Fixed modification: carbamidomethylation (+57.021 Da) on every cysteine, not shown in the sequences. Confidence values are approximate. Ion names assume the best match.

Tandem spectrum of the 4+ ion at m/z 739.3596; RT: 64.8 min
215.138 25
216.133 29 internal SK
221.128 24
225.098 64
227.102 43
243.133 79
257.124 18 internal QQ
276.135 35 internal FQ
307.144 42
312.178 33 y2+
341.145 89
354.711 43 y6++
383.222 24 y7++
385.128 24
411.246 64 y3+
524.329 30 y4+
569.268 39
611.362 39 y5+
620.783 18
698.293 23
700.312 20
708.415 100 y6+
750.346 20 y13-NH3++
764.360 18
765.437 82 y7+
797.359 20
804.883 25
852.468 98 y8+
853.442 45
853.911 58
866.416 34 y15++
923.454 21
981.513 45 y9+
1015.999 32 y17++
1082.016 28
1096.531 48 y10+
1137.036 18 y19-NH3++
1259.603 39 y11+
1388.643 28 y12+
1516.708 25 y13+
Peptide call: SLSTFQQMWISKQEYDESGPSIVHR isolated at M+1 [0.90]
PTMs: none | Molecular formula: C130H197N35O42S | Calculated mass: 2952.4076 Da | Bonds covered: 14 of 24 | Residues whose order the peaks leave open: S1-M8, W9-I10, S11-K12, H24-R25

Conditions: organism=Homo sapiens. Conditions of this sample: clinical group: rheumatoid arthritis; material: CD56+ NK cells; method: LC-MS/MS Q Exactive. Acquired with HCD fragmentation.